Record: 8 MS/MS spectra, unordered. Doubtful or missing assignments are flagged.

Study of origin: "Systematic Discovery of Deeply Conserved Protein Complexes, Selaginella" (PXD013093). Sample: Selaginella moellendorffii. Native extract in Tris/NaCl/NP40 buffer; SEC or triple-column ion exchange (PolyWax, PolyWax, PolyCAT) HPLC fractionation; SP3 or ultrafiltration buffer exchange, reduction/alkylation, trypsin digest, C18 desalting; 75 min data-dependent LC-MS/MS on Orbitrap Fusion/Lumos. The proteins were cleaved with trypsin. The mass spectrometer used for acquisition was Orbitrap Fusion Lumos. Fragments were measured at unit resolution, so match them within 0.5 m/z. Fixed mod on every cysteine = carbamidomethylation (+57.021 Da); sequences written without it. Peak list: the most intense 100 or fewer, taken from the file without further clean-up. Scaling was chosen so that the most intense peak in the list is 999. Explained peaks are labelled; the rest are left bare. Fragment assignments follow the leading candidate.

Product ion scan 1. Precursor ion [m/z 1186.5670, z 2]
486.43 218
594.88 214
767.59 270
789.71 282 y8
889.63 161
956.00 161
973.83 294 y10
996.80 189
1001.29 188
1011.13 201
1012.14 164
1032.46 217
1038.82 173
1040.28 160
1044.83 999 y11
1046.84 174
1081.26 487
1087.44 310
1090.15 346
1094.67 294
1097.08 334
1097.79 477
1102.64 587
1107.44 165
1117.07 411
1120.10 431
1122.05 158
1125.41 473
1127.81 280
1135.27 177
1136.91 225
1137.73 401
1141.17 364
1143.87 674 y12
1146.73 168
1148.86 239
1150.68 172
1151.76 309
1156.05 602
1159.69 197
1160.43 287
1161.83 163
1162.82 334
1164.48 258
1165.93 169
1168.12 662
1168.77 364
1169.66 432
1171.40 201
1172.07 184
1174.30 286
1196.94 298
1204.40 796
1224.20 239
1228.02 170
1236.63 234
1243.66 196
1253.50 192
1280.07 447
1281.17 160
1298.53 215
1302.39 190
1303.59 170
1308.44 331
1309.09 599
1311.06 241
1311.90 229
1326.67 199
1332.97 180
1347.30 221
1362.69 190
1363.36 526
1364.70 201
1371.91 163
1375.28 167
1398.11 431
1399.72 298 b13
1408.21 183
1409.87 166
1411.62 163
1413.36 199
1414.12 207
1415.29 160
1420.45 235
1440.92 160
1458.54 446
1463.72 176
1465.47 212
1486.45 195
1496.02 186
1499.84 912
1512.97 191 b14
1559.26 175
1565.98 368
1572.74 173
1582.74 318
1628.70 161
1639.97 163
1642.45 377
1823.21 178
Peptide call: EFGSVFM(ox)DDANVALAVASAGWAK, probable

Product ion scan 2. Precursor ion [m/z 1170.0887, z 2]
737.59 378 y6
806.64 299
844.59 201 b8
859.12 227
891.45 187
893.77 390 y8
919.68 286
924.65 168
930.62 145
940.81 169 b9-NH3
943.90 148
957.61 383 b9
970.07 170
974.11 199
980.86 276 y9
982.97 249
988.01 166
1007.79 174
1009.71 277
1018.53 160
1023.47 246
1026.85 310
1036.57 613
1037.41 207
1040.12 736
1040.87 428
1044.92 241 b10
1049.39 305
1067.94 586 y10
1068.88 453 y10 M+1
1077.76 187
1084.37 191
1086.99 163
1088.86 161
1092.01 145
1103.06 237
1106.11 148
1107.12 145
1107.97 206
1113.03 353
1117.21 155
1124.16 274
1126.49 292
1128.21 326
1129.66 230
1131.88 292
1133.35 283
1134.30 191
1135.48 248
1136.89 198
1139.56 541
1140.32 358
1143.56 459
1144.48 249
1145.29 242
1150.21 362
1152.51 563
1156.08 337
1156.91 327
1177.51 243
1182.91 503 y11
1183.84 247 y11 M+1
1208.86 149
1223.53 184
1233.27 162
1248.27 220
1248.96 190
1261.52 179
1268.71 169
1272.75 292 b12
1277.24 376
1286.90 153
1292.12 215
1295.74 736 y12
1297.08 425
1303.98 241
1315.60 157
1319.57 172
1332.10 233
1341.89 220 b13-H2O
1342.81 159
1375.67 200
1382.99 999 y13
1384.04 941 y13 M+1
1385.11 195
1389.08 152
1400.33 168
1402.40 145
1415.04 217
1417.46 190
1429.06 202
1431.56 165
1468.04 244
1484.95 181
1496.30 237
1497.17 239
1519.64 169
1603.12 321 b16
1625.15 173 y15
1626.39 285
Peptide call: ATAVDQEELSLDSSGVSYQVLK, confident

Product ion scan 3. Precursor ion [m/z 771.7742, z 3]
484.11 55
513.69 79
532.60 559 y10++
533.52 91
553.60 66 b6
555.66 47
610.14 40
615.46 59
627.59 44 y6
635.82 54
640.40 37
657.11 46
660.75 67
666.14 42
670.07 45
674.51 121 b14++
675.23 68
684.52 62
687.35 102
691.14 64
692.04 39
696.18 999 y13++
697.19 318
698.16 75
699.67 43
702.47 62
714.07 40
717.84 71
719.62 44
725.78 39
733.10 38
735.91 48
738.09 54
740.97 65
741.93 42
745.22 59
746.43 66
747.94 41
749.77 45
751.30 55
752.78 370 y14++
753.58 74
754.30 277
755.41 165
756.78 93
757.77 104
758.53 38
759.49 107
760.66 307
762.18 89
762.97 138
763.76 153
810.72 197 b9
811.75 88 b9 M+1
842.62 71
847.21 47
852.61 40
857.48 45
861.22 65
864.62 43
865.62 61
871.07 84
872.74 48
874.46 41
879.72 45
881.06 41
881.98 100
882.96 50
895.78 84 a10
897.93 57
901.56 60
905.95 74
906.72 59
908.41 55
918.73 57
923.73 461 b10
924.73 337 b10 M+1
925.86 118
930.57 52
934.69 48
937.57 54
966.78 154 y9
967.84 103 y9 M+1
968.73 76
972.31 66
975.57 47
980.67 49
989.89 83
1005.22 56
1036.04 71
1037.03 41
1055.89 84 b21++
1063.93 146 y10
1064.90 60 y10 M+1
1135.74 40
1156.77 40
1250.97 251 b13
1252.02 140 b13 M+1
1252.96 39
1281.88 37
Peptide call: LLGGLVSGLLPDDPPELNPVLGK, possible; else LLGGIVSGLLPDDPPELNPVLGK, possible
I/L variants: identical fragment masses.

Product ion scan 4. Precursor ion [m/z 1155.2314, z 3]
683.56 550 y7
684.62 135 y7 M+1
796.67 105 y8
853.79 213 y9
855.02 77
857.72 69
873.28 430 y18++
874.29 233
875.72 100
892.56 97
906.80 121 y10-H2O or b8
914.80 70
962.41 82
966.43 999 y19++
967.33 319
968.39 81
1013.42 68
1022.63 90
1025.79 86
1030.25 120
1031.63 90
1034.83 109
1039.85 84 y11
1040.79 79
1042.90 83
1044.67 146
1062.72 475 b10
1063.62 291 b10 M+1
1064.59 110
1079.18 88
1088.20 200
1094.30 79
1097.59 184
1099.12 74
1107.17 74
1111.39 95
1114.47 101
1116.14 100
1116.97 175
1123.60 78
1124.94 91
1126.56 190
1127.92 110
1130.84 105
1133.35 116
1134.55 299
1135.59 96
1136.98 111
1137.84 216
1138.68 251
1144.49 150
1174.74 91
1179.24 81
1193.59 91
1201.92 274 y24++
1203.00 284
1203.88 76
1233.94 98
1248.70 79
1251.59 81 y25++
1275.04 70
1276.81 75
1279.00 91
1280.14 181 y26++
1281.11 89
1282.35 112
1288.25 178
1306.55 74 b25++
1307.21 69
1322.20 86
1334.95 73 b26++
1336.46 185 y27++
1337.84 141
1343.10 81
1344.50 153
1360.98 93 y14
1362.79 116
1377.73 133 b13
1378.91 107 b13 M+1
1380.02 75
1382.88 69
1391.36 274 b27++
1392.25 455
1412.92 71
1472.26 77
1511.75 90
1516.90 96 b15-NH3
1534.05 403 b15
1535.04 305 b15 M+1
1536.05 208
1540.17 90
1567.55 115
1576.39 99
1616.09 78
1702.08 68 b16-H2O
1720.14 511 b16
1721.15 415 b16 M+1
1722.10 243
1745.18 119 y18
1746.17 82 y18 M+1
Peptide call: TMGENM(ox)IIGVLDSGVWPESASFSDAGLPASLPAK, likely; else TM(ox)GENMIIGVLDSGVWPESASFSDAGLPASLPAK, unlikely
These differ only in where the modification sits.

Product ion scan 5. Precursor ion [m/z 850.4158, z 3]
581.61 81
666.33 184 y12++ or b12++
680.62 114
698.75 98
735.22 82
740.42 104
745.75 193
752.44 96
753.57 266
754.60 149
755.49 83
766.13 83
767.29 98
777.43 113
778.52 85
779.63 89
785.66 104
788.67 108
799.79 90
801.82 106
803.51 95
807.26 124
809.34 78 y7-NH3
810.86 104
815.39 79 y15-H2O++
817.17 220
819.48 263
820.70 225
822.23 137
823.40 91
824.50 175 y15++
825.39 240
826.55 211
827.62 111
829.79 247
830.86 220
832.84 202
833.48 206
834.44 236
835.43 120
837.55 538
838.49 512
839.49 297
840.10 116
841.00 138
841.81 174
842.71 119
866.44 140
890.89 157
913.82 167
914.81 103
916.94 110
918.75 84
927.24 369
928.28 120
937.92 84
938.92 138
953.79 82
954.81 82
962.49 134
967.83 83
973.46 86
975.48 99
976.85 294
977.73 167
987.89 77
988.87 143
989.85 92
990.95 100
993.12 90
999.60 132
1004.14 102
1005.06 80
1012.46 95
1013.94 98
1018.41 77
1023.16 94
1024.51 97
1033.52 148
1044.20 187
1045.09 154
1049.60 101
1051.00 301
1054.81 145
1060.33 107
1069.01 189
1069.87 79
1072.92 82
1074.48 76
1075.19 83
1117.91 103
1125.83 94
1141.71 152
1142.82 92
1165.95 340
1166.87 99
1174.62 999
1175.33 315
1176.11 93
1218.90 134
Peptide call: HQHDTVALNAMLSAYAQTGHIDR, likely

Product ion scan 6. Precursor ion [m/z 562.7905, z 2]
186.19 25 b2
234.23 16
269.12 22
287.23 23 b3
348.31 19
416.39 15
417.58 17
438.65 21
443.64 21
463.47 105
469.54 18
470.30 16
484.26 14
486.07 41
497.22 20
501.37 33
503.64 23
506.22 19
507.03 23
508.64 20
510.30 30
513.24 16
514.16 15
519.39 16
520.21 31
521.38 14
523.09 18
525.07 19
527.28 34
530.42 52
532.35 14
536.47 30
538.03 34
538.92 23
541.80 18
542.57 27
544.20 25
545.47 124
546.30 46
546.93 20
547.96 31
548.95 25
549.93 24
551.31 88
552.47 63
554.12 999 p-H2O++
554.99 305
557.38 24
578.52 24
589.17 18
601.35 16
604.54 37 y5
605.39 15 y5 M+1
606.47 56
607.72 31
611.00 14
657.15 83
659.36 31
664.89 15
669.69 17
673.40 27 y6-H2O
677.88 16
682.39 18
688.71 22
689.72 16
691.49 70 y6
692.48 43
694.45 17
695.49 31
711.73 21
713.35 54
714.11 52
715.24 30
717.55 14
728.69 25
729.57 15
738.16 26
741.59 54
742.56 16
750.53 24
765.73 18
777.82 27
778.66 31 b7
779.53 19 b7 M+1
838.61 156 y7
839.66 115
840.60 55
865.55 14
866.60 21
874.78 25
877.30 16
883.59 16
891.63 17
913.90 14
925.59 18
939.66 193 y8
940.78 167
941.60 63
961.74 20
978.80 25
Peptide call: NATFSWALSK, confident

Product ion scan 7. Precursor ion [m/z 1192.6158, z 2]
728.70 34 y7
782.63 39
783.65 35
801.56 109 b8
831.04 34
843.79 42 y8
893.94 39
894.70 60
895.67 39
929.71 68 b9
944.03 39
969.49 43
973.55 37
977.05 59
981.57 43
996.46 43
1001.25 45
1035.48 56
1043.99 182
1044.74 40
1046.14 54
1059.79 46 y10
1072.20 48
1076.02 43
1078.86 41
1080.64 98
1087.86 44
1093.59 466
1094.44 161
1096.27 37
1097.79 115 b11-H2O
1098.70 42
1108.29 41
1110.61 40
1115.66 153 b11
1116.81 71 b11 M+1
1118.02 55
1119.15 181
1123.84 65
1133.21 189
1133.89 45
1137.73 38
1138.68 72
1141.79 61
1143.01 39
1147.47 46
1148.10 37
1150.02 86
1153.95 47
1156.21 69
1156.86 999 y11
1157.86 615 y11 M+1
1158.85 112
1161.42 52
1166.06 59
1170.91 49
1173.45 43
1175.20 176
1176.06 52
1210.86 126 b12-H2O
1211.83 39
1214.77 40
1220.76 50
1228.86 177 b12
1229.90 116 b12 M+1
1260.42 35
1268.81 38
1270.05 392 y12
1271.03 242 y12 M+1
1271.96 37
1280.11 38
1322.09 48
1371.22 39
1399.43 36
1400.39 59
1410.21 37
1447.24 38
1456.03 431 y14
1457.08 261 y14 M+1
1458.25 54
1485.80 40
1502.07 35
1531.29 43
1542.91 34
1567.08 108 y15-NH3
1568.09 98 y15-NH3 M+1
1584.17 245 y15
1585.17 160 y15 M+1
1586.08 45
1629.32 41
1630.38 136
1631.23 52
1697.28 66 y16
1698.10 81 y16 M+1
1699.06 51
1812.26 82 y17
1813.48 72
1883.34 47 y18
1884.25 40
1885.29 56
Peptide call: LDSSVADIQGELPSEDLNAVALK, confident

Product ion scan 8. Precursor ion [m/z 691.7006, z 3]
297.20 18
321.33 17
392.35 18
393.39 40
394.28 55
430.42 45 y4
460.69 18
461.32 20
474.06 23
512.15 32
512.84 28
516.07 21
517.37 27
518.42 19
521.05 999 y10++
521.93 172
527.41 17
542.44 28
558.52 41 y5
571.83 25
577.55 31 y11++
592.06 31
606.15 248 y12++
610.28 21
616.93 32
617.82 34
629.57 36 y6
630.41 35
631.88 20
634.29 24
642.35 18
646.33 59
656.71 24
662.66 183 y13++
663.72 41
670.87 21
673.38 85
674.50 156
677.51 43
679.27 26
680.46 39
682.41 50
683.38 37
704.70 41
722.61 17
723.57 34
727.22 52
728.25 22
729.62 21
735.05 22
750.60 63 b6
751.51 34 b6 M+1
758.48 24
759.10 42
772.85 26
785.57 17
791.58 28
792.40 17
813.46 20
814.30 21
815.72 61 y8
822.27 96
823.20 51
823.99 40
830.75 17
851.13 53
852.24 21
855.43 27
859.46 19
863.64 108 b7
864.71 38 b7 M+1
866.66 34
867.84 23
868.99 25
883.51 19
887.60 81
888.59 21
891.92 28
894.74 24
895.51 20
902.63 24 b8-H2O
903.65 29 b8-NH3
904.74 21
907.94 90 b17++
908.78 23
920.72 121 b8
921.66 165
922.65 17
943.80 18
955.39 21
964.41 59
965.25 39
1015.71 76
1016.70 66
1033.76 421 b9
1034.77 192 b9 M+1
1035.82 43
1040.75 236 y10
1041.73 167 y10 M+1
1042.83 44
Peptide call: YQSIEELGLPQDAAQGLLK, confident